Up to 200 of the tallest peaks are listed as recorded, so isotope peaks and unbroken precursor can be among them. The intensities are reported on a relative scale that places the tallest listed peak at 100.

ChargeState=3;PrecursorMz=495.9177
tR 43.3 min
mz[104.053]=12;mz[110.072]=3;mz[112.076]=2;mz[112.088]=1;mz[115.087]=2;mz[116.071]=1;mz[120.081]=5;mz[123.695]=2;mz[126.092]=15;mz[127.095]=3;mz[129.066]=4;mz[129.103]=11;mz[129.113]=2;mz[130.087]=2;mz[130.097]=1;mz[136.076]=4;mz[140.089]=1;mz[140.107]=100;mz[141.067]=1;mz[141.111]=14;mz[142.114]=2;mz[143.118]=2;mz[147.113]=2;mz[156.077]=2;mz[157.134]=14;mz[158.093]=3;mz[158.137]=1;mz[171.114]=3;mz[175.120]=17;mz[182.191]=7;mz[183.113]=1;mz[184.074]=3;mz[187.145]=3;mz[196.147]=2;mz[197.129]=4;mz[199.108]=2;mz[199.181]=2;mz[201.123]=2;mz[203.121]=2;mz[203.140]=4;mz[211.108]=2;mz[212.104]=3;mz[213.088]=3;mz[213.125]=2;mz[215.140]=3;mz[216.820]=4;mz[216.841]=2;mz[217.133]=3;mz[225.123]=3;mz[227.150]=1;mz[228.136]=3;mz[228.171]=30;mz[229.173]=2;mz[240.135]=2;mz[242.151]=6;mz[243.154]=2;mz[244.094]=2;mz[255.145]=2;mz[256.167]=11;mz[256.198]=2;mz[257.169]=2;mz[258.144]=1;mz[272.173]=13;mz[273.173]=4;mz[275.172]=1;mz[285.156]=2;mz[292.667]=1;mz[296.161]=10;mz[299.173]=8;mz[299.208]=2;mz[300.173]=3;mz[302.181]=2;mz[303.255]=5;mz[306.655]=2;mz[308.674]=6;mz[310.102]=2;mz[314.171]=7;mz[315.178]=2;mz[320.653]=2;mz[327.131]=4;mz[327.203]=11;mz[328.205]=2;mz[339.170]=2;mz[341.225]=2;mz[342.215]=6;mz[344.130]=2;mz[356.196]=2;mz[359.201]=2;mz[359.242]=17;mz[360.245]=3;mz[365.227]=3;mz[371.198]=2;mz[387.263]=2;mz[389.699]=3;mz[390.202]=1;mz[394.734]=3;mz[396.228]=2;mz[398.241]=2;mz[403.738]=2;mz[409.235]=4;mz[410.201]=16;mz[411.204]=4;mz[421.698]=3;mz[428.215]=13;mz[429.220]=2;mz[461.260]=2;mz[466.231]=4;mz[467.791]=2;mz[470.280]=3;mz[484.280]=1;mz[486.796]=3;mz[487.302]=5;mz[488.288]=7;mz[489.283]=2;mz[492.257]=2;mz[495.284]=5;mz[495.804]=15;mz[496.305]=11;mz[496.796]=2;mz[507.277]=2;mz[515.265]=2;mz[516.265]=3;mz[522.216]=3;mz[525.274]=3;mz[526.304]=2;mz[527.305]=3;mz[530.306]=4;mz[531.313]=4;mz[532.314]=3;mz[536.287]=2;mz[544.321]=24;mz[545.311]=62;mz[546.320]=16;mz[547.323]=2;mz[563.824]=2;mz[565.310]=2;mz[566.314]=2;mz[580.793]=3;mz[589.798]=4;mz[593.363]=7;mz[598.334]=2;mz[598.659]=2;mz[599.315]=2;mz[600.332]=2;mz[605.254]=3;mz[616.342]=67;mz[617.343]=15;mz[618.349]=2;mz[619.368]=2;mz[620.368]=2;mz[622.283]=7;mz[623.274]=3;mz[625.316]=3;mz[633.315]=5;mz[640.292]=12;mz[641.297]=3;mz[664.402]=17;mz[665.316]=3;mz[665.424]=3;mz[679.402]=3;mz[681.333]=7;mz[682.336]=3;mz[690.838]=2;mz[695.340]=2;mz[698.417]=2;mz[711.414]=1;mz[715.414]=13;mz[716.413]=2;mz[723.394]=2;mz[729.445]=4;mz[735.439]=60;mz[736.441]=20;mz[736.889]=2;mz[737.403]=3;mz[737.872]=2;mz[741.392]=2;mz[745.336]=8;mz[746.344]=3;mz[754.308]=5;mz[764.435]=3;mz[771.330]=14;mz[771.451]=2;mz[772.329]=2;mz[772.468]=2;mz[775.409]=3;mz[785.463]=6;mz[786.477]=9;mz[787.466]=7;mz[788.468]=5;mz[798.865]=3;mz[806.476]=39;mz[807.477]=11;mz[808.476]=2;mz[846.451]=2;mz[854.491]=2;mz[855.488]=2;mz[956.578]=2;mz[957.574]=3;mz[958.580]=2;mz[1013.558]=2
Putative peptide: EK(prop)NPDMVAGEK(prop)R
Est. probability: 0.90
Modifications: propionylation on K2 and propionylation on K11
Elemental formula: C62H104N18O22S
Precursor mass error: +1.3 ppm
Explained intensity: 32%
Protein: Eukaryotic translation initiation factor 2 subunit 2 (EIF2S2, P20042)
Residues: 189-200
Order not fixed by the main ion series: E1-K2
Peak identities: 104.053 -> Imm-M, 112.088 -> Imm-R-NH3, 129.113 -> Imm-R, 158.093 -> y1-NH3, 175.120 -> y1, 228.136 -> int VAG, 296.161 -> b2-H2O, 308.674 -> y5²⁺, 314.171 -> b2, 320.653 -> b5²⁺, 327.131 -> int NPD, 342.215 -> y2-NH3, 344.130 -> int PDM, 359.242 -> y2, 360.245 -> y2 M+1, 396.228 -> int K(prop)NP, 410.201 -> b3-H2O, 411.204 -> b3-H2O M+1, 428.215 -> b3, 429.220 -> b3 M+1, 470.280 -> y3-H2O, 488.288 -> y3, 525.274 -> b4, 527.305 -> y4-H2O, 545.311 -> y4, 546.320 -> y4 M+1, 547.323 -> y4 M+2, 598.334 -> y5-H2O, 599.315 -> y5-NH3, 616.342 -> y5, 617.343 -> y5 M+1, 618.349 -> y5 M+2, 622.283 -> b5-H2O, 623.274 -> b5-NH3, 640.292 -> b5, 641.297 -> b5 M+1, 715.414 -> y6, 716.413 -> y6 M+1, 754.308 -> b6-NH3, 771.330 -> b6, 772.329 -> b6 M+1, 846.451 -> y7

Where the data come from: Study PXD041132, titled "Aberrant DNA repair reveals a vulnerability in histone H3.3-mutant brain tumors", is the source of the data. In terms of species, the sample is from Homo sapiens. Experimental condition: strain: U2OS; material: cells (histone gel bands from total extract). Peptides were produced with trypsin as the protease. The measurements used Q Exactive HF as the mass spectrometer and HCD for fragmentation.